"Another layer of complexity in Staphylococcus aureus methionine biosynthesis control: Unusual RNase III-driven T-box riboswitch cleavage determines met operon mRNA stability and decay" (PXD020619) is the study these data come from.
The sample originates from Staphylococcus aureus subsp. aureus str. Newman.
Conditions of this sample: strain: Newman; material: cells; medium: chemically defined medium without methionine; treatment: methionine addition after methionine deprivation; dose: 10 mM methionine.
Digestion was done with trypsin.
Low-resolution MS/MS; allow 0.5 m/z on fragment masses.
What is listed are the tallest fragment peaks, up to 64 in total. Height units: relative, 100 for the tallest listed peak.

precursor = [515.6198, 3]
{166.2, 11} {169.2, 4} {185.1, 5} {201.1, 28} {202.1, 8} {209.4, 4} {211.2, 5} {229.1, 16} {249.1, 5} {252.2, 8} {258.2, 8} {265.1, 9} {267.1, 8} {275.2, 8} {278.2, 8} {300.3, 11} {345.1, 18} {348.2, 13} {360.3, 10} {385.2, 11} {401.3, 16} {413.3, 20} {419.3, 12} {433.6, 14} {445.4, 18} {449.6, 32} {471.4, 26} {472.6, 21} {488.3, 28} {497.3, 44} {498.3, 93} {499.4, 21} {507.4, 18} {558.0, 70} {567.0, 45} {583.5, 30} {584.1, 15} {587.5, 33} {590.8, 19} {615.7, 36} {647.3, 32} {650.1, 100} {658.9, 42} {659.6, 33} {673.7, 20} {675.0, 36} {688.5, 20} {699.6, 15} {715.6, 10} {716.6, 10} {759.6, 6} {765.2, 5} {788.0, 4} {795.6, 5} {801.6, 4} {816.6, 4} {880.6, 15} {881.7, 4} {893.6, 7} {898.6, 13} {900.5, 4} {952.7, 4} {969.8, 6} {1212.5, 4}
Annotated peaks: {"y5": 587.5, "y6": 688.5, "y7": 801.6, "y8": 898.6, "y8^2": 449.6, "y9": 969.8, "y10^2": 567.0, "y12^2": 658.9, "y13^2": 715.6, "b2": 229.1, "b3": 300.3, "b4": 413.3, "b6": 647.3, "y12-H2O^2": 650.1, "b2-H2O": 211.2, "a4": 385.2, "a2 or y3^2": 201.1, "y3 or y7^2": 401.3}
Suggested sequence: DIAIYAPLTGEFVK[Label:13C(6)15N(2)] (0.99)
Mods: a heavy SILAC label on K14; Calculated mass: 1543.8377 Da; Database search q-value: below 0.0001; Measured neutral mass: 1543.838 Da; Order not shown by the fragments: G10-K14